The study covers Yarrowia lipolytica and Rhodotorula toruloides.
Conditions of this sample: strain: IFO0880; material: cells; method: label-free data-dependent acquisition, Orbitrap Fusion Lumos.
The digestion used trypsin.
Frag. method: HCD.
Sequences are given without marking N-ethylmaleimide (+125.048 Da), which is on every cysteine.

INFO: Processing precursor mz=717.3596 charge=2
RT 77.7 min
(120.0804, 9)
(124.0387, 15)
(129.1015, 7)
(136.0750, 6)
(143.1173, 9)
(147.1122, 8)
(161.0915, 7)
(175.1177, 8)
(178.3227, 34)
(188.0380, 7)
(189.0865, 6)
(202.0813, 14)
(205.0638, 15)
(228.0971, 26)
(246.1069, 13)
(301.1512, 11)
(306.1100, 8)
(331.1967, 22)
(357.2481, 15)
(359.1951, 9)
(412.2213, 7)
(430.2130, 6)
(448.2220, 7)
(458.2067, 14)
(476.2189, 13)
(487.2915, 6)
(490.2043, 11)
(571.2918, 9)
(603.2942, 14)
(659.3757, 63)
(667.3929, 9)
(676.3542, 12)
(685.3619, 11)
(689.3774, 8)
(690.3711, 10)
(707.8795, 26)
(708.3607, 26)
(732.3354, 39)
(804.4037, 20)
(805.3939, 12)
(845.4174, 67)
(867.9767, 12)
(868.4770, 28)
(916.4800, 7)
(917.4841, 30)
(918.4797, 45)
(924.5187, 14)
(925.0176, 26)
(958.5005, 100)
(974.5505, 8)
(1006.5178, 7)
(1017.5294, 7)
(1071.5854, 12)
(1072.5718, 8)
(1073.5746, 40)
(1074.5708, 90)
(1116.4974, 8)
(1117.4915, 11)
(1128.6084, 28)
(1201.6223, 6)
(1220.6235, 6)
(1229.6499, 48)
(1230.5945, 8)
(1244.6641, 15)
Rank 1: GM(+15.99)TGIIIELCSR (very high)
PTMs: oxidation on M2 | Calculated mass: 1432.7054 Da | Intensity explained: 36% | Bond coverage: 9 of 11 | Order not shown by the fragments: G1-M2, C10-S11
Explained peaks: 175.1177 y1, 490.2043 y3, 603.2942 y4, 732.3354 y5, 845.4174 y6, 958.5005 y7, 1071.5854 y8, 1128.6084 y9, 1229.6499 y10, 205.0638 b2, 306.1100 b3, 476.2189 b5, 412.2213 b5-CH4SO, 458.2067 b5-H2O, 571.2918 b6-H2O, 448.2220 a5, 685.3619 parent-CH4SO(2+), 708.3607 parent-H2O(2+)
Probably co-isolated: STGIGVLDAMEPLK, charge 2, m/z 715.88; its peaks: 147.1122 y1, 189.0865 b2, 246.1069 b3, 357.2481 y3, 359.1951 b4, 916.4800 y8, 1072.5718 y10